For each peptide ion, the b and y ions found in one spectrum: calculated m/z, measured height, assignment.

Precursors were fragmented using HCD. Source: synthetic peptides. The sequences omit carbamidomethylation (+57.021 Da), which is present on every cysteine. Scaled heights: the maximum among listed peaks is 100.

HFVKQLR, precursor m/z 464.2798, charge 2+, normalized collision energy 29
175.119,10% (y1) / 272.682,2% (y4(2+)) / 285.135,58% (b2) / 288.203,3% (y2) / 384.203,7% (b3) / 395.750,22% (y6(2+)) / 416.262,7% (y3) / 544.357,30% (y4)
640.357,1% (b5) / 643.425,100% (y5) / 753.441,2% (b6) / 790.493,76% (y6)

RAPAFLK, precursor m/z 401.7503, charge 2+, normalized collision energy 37
147.113,47% (y1) / 228.146,14% (b2) / 260.197,9% (y2) / 396.235,98% (b4) / 407.265,2% (y3) / 543.304,100% (b5) / 575.355,2% (y5) / 656.388,8% (b6)

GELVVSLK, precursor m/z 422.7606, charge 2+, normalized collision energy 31
147.113,27% (y1) / 187.071,77% (b2) / 260.197,28% (y2) / 273.186,2% (y5(2+)) / 300.155,25% (b3) / 347.229,75% (y3) / 446.297,100% (y4) / 545.366,86% (y5)
658.450,89% (y6)

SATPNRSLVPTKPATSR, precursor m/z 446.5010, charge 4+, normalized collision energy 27
159.076,32% (b2) / 175.119,13% (y1) / 260.124,11% (b3) / 266.148,43% (y5(2+)) / 286.500,11% (y8(3+)) / 330.195,8% (y6(2+)) / 363.199,5% (y3) / 414.222,5% (b8(2+))
429.246,75% (y8(2+)) / 434.236,14% (y4) / 476.276,4% (y13(3+)) / 478.780,6% (y9(2+)) / 508.627,100% (y14(3+)) / 531.289,94% (y5) / 542.309,87% (y15(3+)) / 565.988,10% (y16(3+))
659.383,8% (y6) / 714.353,3% (b7) / 760.431,6% (y7) / 761.423,4% (b15(2+)) / 762.436,4% (y14(2+)) / 827.437,6% (b8) / 857.484,10% (y8)